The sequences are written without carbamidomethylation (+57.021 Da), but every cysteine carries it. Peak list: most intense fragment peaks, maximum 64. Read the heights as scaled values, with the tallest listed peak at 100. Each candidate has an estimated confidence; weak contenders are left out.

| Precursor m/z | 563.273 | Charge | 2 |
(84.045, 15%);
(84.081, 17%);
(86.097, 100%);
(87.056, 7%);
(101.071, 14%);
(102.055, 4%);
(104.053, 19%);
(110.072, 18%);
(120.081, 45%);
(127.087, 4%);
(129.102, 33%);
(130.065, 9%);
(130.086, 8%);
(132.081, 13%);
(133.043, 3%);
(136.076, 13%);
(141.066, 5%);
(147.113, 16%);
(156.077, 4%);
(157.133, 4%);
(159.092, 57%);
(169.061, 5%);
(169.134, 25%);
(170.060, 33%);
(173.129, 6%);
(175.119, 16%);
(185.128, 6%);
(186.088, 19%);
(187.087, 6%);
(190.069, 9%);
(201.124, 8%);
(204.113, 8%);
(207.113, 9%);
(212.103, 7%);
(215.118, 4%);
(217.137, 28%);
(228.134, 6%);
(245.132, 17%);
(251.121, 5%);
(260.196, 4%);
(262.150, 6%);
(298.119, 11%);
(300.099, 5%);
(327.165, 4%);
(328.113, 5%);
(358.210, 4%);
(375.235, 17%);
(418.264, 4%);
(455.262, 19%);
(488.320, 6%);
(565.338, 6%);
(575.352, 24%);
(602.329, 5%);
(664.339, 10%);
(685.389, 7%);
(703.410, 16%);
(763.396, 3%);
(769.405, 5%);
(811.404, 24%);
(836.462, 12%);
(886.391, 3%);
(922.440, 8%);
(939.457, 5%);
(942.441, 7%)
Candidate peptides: {"WQDMFSALK": "almost certain, 99%"}
Mods: none; Theoretical neutral mass: 1124.5325 Da; Bond coverage: 6 of 8; From protein: Gasdermin pore forming domain-containing protein (NEMVEDRAFT_v1g248453, A7T146); Residues: 128-136; Species: Nematostella vectensis
Annotation: [(147.11, "y_1"), (260.20, "y_2"), (418.26, "y_4"), (565.34, "y_5"), (811.40, "y_7"), (939.46, "y_8"), (129.10, "y_1-H2O"), (130.09, "y_1-NH3"), (201.12, "y_4-NH3^2"), (922.44, "y_8-NH3"), (298.12, "b_2-NH3"), (84.05, "imm Q-NH3"), (84.08, "imm K-NH3"), (86.10, "imm L/I"), (101.07, "imm Q"), (104.05, "imm M"), (120.08, "imm F"), (159.09, "imm W")]

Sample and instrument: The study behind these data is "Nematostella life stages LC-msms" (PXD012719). Material from Nematostella vectensis was analysed. Protein digestion was performed with trypsin. Instrument = Q Exactive. Multiply charged fragments may be listed at their singly charged m/z, since the data were charge-deconvoluted.